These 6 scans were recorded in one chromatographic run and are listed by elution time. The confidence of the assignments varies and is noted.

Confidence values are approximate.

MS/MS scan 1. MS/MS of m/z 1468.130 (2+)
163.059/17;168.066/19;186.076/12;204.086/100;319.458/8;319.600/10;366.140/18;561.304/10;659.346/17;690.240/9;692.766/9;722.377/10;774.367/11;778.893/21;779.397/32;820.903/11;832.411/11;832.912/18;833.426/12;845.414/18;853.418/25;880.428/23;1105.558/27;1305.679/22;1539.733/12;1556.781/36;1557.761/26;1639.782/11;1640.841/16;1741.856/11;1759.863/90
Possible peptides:
1. N(+1378.48)HSIFLADINQER (90%)
Chemical formula: C119H191N23O62; Matched intensity: 66%; From protein: Palmitoyl-protein thioesterase 1 (PPT1, P50897); Species: Homo sapiens; Order not fixed by the main ion series: N1-H2, S3-I4, F5-L6, I9-R13
Interpreted peaks:
163.059/17 (unknown);168.066/19 (HexNAc-2H2O);186.076/12 (HexNAc-H2O);204.086/100 (HexNAc);319.458/8 (unknown);319.600/10 (unknown);366.140/18 (HexHexNAc);561.304/10 (unknown);659.346/17 (y5);690.240/9 (unknown);692.766/9 (unknown);722.377/10 (unknown);774.367/11 (y6);778.893/21 (Y0²⁺);779.397/32 (Y0²⁺ isotope);820.903/11 (unknown);832.411/11 (unknown);832.912/18 (unknown);833.426/12 (unknown);845.414/18 (y7);853.418/25 (unknown);880.428/23 (b8-H2O);1105.558/27 (y9);1305.679/22 (y11);1539.733/12 (unknown);1556.781/36 (Y0);1557.761/26 (unknown);1639.782/11 (unknown);1640.841/16 (unknown);1741.856/11 (unknown);1759.863/90 (Y1)

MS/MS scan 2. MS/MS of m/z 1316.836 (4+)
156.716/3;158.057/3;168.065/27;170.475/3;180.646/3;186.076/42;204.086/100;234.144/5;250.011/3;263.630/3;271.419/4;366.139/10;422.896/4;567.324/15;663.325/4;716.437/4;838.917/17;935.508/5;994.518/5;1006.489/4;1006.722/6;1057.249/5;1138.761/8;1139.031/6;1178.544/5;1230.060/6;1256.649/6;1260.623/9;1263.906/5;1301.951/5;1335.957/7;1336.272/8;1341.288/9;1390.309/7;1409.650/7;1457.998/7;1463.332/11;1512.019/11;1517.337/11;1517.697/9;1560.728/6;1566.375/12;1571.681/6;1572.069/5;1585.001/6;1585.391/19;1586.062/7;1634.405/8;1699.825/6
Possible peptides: unassigned

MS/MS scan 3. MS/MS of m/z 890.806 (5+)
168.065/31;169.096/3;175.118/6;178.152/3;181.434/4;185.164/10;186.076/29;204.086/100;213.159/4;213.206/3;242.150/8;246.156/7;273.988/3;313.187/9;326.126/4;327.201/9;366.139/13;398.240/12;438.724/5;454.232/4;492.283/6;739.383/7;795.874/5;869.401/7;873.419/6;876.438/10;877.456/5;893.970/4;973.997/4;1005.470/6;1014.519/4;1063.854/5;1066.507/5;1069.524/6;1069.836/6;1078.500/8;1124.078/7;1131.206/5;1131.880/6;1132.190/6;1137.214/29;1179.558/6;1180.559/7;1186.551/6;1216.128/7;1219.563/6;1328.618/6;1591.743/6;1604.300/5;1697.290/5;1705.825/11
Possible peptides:
1. VLNAIEDNGLKNSTFTYFTSDHGGHLEAR, glycosylated (about 1241 Da of glycan, composition uncertain), taking the precursor as the M+2 isotope peak (90%)
Interpreted peaks:
168.065/31 (HexNAc-2H2O);169.096/3 (unknown);175.118/6 (y1);178.152/3 (unknown);181.434/4 (unknown);185.164/10 (a2);186.076/29 (HexNAc-H2O);204.086/100 (HexNAc);213.159/4 (b2);213.206/3 (unknown);242.150/8 (unknown);246.156/7 (y2);273.988/3 (unknown);313.187/9 (unknown);326.126/4 (unknown);327.201/9 (b3);366.139/13 (HexHexNAc);398.240/12 (b4);438.724/5 (y8²⁺);454.232/4 (unknown);492.283/6 (unknown);739.383/7 (y7);795.874/5 (y14²⁺);869.401/7 (y15²⁺);873.419/6 (unknown);876.438/10 (y8);877.456/5 (unknown);893.970/4 (unknown);973.997/4 (unknown);1005.470/6 (unknown);1014.519/4 (b18²⁺);1063.854/5 (unknown);1066.507/5 (unknown);1069.524/6 (Y0³⁺);1069.836/6 (unknown);1078.500/8 (y10);1124.078/7 (unknown);1131.206/5 (unknown);1131.880/6 (unknown);1132.190/6 (unknown);1137.214/29 (Y1³⁺);1179.558/6 (y11);1180.559/7 (y11 isotope);1186.551/6 (unknown);1216.128/7 (unknown);1219.563/6 (unknown);1328.618/6 (unknown);1591.743/6 (unknown);1604.300/5 (unknown);1697.290/5 (unknown);1705.825/11 (unknown)

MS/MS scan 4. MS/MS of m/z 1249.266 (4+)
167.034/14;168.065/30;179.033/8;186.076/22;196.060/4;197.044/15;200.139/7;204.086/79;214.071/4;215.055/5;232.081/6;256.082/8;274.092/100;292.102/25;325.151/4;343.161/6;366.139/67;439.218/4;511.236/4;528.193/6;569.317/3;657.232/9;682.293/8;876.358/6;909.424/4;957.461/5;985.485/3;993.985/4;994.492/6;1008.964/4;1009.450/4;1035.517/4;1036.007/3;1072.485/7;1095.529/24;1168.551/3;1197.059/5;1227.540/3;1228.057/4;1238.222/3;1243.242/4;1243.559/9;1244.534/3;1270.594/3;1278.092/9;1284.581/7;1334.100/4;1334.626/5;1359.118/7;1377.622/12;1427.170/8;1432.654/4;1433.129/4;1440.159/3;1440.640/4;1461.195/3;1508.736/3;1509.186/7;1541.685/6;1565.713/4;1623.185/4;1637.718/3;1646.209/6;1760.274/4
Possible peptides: unknown

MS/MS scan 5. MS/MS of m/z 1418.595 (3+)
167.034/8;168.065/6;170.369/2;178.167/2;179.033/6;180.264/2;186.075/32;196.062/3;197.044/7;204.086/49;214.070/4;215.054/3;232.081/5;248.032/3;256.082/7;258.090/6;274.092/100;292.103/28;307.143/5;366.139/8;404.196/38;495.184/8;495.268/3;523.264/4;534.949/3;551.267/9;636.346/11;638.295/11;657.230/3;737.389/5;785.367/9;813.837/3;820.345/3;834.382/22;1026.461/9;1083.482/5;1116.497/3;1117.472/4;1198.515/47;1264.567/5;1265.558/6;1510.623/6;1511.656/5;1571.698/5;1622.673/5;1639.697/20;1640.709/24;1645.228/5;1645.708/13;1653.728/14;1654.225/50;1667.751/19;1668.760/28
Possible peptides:
1. LASNHLTC(+57.02)EGDPTNEPPTEQC(+57.02)GLFSFPC(+57.02)K + O-linked sugar of composition HexNAc1Hex1NeuAc2 (+947.323 Da) (site open) (90%)
Interpreted peaks:
167.034/8 (unknown);168.065/6 (HexNAc-2H2O);170.369/2 (unknown);178.167/2 (unknown);179.033/6 (unknown);180.264/2 (unknown);186.075/32 (HexNAc-H2O);196.062/3 (unknown);197.044/7 (unknown);204.086/49 (HexNAc);214.070/4 (unknown);215.054/3 (unknown);232.081/5 (unknown);248.032/3 (unknown);256.082/7 (unknown);258.090/6 (int(PC(+57.02)));274.092/100 (NeuAc-H2O);292.103/28 (NeuAc);307.143/5 (y2);366.139/8 (HexHexNAc);404.196/38 (y3);495.184/8 (unknown);495.268/3 (a5);523.264/4 (b5);534.949/3 (unknown);551.267/9 (y4);636.346/11 (b6);638.295/11 (y5);657.230/3 (HexHexNAcNeuAc);737.389/5 (b7);785.367/9 (y6);813.837/3 (unknown);820.345/3 (b15²⁺);834.382/22 (y14²⁺);1026.461/9 (b9);1083.482/5 (b10);1116.497/3 (unknown);1117.472/4 (unknown);1198.515/47 (b11);1264.567/5 (unknown);1265.558/6 (unknown);1510.623/6 (unknown);1511.656/5 (unknown);1571.698/5 (unknown);1622.673/5 (b15-NH3);1639.697/20 (b15);1640.709/24 (b15 isotope);1645.228/5 (unknown);1645.708/13 (unknown);1653.728/14 (Y0²⁺);1654.225/50 (Y0²⁺ isotope);1667.751/19 (y14);1668.760/28 (y14 isotope)

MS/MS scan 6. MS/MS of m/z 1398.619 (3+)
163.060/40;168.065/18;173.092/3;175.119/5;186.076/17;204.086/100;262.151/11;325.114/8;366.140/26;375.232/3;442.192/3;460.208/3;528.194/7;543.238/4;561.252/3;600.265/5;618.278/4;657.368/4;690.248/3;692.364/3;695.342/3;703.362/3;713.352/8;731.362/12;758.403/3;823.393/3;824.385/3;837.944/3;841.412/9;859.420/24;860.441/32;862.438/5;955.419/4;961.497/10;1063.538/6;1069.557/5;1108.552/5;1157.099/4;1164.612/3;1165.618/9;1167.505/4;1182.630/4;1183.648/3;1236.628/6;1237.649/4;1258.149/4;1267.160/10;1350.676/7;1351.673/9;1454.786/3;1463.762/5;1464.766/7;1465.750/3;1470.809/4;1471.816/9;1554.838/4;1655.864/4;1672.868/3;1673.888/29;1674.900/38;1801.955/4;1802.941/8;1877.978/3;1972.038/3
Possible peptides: unknown

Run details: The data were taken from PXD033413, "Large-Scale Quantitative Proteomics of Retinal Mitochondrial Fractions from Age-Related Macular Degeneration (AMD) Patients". Organism of origin: Homo sapiens. Recorded for this sample: material: retinal pigment epithelium, organelle-enriched fraction; clinical group: no AMD (Minnesota Grading System stage 1). Peptides were generated by digestion with trypsin. Spectra from Orbitrap Fusion Lumos.